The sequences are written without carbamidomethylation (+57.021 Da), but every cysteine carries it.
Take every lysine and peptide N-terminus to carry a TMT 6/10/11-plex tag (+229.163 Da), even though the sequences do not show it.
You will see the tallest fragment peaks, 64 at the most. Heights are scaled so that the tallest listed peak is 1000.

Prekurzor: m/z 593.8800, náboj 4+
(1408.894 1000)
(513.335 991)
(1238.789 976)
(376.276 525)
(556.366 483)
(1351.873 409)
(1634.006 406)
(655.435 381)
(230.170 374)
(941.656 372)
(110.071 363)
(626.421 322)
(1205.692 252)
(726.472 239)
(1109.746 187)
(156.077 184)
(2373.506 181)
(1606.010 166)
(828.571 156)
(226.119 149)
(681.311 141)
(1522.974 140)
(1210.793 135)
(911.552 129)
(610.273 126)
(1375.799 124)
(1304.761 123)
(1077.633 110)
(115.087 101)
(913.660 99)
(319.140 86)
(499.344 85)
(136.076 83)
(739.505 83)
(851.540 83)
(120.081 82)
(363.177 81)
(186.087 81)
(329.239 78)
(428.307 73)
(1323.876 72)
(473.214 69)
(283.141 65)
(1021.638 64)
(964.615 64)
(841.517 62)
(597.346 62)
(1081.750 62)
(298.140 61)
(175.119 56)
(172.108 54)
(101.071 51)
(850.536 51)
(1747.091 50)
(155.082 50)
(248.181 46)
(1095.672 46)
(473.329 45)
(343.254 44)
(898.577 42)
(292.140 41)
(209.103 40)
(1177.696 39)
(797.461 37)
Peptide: LQKLPAELGPQLLHK (near certain, 99%)
Molecular formula: C102[13C]12H193N24[15N]3O26
Calculated mass: 2371.4924 Da
Bonds covered: 11 of 14
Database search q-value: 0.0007
Protein's organism: Homo sapiens
Observed mass: 2371.491 Da
Residues whose order the peaks leave open: Q2-K3, P5-A6, P10-Q11
Assignments: Imm-Q 101.071, Imm-H 110.071, internal GP 155.082, internal PQ 226.119, cleaved tag 230.170, internal GPQ 283.141, internal PAE 298.140, b1 343.254, y1 376.276, y2 513.335, y3 626.421, y4 739.505, b3 828.571, y5-NH3 850.536, a4 913.660, b4 941.656, y6 964.615, y7 1021.638, a6 1081.750, b6 1109.746, a7 1210.793, b7 1238.789, a8 1323.876, b8 1351.873, b9 1408.894, a11 1606.010, b11 1634.006, b12 1747.091

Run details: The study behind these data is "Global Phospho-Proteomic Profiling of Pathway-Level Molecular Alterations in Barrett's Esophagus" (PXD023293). The sample was prepared from Homo sapiens. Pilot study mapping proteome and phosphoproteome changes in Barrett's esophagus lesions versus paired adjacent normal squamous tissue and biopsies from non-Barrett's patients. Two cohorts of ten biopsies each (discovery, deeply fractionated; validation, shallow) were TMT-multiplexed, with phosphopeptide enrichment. Conditions of this sample: material: esophageal biopsy; multiplexed: Barrett's esophagus, paired adjacent normal and non-Barrett's control biopsies. The protease here was trypsin. Data acquired on Q Exactive HF-X. Note that fragments of known charge are reported as if singly charged.